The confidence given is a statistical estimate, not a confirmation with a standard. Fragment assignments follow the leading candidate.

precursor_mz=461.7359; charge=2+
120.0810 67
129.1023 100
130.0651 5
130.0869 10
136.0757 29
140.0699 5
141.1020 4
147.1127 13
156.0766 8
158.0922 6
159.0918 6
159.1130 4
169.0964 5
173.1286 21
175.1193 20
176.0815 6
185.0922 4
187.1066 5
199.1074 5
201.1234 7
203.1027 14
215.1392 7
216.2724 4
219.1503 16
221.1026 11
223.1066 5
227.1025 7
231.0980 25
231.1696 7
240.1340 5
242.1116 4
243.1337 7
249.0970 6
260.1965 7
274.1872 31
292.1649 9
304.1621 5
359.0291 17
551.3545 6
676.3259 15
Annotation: [(175.1193, "y1 +R"), (274.1872, "y2 +V"), (676.3259, "y6"), (158.0922, "y1-NH3"), (219.1503, "a2"), (120.0810, "Imm-F")]
Peptide candidates:
1. FVTADDVR	moderate, 65%

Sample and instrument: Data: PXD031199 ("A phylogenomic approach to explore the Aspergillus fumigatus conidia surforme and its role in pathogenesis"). Sample conditions: material: conidial surface peptides (trypsin shaving); medium: potato dextrose agar. Digestion of the proteins employed trypsin. Measurements were performed with Q Exactive HF as the instrument.